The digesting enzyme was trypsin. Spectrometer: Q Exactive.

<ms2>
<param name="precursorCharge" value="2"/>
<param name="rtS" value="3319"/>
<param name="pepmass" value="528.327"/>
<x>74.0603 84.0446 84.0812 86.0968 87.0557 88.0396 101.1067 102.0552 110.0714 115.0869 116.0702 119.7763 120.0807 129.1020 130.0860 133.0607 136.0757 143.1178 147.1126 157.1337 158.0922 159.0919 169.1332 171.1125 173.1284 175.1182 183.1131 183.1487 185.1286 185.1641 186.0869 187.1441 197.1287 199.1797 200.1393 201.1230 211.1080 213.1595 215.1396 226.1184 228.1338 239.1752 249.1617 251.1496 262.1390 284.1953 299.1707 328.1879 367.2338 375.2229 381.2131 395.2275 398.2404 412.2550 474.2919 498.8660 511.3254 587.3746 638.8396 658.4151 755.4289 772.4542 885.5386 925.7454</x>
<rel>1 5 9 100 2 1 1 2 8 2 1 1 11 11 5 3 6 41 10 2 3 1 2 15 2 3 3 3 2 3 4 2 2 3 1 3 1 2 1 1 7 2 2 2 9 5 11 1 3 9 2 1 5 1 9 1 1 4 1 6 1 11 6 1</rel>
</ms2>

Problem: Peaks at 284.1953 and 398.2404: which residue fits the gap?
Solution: Taking the difference yields 114.0451, in agreement with asparagine (N), residue mass 114.0429.

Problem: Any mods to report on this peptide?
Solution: None.

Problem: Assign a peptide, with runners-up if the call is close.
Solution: GLLNAIVLDK
Probability correct: 0.99

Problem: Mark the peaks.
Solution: 84.0812 = imm K-NH3, 86.0968 = imm L/I, 87.0557 = imm N, 88.0396 = imm D, 101.1067 = imm K, 129.1020 = y1-H2O, 130.0860 = y1-NH3, 143.1178 = a2, 147.1126 = y1, 157.1337 = int AI-CO, 158.0922 = int NA-CO, 171.1125 = b2, 185.1286 = int AI, 185.1641 = int IV-CO, 186.0869 = int NA, 200.1393 = int LN-CO, 213.1595 = int IV, 228.1338 = int LN, 262.1390 = y2, 284.1953 = b3, 299.1707 = int LNA, 328.1879 = int VLD, 375.2229 = y3, 381.2131 = b4-NH3, 398.2404 = b4, 412.2550 = int LLNA, 474.2919 = y4, 587.3746 = y5, 658.4151 = y6, 755.4289 = y7-NH3, 772.4542 = y7, 885.5386 = y8

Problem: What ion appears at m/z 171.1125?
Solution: The identity of the m/z 171.1125 peak is b2: the first 2 residues (GL), charge 1+.

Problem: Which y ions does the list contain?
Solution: y1, y2, y3, y4, y5, y6, y7 and y8.